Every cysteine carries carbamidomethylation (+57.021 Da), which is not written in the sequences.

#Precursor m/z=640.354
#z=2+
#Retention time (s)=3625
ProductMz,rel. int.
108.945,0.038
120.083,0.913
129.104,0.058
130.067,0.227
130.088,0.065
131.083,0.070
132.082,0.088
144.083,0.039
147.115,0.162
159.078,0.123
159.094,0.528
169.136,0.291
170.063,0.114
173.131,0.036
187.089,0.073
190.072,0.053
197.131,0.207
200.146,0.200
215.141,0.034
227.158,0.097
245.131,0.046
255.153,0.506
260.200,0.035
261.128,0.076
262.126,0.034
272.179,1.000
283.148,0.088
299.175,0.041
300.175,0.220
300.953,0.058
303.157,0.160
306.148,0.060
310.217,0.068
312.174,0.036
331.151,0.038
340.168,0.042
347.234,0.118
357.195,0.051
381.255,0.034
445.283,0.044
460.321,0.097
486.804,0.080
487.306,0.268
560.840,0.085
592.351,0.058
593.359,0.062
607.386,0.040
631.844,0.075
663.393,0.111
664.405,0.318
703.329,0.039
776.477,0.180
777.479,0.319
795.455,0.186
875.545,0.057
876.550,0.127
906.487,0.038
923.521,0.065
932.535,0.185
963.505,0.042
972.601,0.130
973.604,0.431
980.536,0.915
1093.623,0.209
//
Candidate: WLGQMGFLSIK
P(correct): 99%
Modified residues: none
Calculated monoisotopic mass: 1278.6795 Da
Bond coverage: 10 of 10
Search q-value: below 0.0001
Stretches of unproven order: none
Fragment annotation: imm F at 120.083 | y1-H2O at 129.104 | y1-NH3 at 130.088 | y1 at 147.115 | imm W at 159.094 | y2 at 260.200 | a2 at 272.179 | int. LGQ at 299.175 | b2 at 300.175 | y3 at 347.234 | b3 at 357.195 | y4 at 460.321 | y5 at 607.386 | parent-NH3++ at 631.844 | y6 at 664.405 | y7 at 795.455 | y8-NH3 at 906.487 | y8 at 923.521 | y9-NH3 at 963.505 | y9 at 980.536 | y10 at 1093.623

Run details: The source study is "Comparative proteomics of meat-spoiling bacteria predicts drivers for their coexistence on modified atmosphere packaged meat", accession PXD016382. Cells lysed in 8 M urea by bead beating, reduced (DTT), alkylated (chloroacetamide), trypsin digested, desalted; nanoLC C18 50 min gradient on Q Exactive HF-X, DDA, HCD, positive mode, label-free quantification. Sample conditions: material: bacterial cells; medium: meat simulation medium; time: exponential growth phase. Proteins were proteolysed with trypsin. Note that the data were acquired on Q Exactive HF-X with HCD fragmentation.